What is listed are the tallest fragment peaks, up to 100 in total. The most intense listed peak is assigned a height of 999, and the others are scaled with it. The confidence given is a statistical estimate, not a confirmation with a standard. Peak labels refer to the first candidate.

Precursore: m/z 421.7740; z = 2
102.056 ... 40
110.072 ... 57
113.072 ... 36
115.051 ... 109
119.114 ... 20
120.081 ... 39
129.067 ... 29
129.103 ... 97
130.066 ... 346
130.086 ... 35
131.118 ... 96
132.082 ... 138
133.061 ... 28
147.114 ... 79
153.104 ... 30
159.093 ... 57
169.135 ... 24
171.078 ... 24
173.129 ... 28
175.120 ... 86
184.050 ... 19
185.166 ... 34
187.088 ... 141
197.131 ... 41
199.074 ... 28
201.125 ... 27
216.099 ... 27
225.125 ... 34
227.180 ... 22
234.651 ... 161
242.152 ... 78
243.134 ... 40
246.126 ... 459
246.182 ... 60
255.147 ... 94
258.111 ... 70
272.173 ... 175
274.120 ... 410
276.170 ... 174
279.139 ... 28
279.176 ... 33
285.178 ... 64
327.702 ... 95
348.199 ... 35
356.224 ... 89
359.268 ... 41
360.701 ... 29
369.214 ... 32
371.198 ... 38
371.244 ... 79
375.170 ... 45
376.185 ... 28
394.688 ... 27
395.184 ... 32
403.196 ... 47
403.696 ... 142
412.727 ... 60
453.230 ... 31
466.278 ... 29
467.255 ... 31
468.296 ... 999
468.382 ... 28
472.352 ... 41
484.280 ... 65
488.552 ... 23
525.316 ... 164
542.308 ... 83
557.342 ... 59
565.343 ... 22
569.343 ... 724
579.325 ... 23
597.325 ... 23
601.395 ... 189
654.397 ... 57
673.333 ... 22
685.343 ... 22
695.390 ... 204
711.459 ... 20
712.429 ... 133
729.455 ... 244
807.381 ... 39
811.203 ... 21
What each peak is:
ion	m/z
y6+	729.455
y5+	601.395
y6-NH3+	712.429
y1-H2O+	129.103
y6-H2O++	356.224
y1+	147.114
b2+	242.152
b4+	484.280
y2+	246.182
y4+	472.352
y3+	359.268
Imm-E	102.056
b3+	371.198
y1-NH3+	130.086
b2-NH3+	225.125
b4-NH3+	467.255
Call: IQEILVK
P(correct): 0.90
PTMs: none
Monoisotopic mass: 841.5273 Da
Bond coverage: 6 of 6
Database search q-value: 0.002
Neutral mass: 841.533 Da
Stretches of unproven order: none

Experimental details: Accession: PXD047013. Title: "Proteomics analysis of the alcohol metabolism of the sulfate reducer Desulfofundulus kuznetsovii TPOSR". Organism of origin: Desulfofundulus sp. TPOSR. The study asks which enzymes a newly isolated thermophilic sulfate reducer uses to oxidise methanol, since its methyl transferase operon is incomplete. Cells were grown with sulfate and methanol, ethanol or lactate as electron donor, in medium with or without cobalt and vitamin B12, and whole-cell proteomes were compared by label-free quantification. Sample conditions: strain: TPOSR (DSM 110707); genome: GCF_011393055.1; material: cells; treatment: methanol (20 mM) as electron donor; time: mid-exponential phase. Digested with trypsin. Tandem mass spectra were obtained on Orbitrap Exploris 480 by means of HCD fragmentation.